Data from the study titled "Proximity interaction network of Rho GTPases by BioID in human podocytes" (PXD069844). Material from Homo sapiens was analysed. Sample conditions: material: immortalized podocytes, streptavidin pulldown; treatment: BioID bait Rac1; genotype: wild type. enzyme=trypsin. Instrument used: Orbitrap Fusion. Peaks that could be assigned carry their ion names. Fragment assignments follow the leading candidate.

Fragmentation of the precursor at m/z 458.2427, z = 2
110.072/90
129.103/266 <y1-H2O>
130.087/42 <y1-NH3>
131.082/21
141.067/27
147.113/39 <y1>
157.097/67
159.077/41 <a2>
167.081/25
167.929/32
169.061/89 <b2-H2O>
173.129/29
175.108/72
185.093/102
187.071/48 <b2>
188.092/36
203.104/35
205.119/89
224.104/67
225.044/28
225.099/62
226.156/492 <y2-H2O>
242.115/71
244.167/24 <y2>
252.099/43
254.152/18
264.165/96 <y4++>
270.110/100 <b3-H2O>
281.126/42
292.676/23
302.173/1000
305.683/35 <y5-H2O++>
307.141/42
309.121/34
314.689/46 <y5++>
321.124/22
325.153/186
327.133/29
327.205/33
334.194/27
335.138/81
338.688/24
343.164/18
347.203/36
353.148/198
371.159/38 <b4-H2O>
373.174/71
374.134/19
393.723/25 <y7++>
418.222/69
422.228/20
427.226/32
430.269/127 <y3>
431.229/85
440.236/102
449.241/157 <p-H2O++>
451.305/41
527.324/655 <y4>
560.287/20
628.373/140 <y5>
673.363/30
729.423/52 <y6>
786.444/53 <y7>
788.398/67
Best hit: EGTTPK[+58.0055]PK 0.65
Precursor neutral mass: 914.471 Da